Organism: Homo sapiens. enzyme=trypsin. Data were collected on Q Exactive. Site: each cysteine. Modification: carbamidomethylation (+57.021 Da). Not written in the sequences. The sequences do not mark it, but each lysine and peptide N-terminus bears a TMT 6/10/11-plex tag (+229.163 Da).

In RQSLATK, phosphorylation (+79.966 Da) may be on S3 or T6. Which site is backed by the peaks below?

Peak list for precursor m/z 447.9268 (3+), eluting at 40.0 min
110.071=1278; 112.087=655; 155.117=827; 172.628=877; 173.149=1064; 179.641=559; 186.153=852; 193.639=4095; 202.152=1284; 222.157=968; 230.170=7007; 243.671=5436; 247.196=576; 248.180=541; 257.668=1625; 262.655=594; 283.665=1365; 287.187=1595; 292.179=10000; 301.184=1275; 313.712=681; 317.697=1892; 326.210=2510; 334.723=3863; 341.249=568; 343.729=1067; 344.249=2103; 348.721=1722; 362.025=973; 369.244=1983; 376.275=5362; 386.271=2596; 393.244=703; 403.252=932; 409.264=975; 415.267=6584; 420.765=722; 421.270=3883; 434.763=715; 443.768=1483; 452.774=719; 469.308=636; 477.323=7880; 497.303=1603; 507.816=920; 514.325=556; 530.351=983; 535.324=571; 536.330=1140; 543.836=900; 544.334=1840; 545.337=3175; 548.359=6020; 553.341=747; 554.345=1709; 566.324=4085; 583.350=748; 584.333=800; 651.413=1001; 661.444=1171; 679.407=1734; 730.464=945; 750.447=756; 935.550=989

The modification is assigned to S3: RQS[+79.9663]LATK. The assignment to S3 agrees with y2 at 477.323, y3 at 548.359 and y4 at 661.444, while the assignment to T6 does not.

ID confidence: 99%
What each peak is:
* 112.087 = R-NH3 immonium
* 193.639 = b1(2+)
* 230.170 = cleaved tag
* 257.668 = b2(2+)
* 292.179 = b3-H3PO4(2+)
* 348.721 = b4-H3PO4(2+)
* 376.275 = y1
* 386.271 = b1
* 415.267 = precursor-H3PO4(3+)
* 434.763 = b6-H3PO4(2+)
* 477.323 = y2
* 497.303 = b2-NH3
* 514.325 = b2
* 530.351 = y3-H2O
* 548.359 = y3
* 583.350 = b3-H3PO4
* 661.444 = y4
* 730.464 = y5-H3PO4